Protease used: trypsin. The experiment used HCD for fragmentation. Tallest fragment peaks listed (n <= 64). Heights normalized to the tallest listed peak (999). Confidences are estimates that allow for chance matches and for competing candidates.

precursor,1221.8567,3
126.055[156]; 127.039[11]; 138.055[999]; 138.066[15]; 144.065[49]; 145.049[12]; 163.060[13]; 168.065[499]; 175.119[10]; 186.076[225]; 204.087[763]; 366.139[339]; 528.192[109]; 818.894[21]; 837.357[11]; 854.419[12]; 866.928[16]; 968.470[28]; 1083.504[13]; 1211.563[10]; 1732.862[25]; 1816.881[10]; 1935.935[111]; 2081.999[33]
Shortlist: unassigned